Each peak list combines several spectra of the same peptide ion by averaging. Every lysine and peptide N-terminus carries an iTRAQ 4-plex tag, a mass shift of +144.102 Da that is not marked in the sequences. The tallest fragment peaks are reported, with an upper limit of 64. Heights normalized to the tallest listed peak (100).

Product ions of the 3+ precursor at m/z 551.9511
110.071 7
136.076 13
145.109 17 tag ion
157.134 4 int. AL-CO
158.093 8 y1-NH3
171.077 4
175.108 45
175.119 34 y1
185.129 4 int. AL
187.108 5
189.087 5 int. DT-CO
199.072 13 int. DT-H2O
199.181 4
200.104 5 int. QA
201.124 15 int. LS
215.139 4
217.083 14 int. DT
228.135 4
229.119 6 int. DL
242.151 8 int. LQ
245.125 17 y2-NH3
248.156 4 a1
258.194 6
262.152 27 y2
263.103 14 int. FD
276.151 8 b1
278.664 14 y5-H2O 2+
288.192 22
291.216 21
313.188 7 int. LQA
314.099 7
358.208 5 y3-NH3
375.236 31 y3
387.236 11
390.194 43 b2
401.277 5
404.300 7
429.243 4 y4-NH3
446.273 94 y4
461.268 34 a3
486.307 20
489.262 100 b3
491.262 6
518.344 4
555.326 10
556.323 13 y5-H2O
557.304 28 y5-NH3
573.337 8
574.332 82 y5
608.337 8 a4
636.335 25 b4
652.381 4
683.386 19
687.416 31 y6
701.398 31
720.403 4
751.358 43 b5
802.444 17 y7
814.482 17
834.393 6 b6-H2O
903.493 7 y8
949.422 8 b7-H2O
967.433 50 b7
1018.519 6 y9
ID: MNVFDTDLQALSR
P(correct): 99%
Molecular formula: C68[13C]3H116N19[15N]O23S
Calculated monoisotopic mass: 1652.8314 Da
Intensity explained: 75%
Bonds covered: 12 of 12

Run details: The biological material was derived from Plasmodium falciparum. Acquired with HCD fragmentation.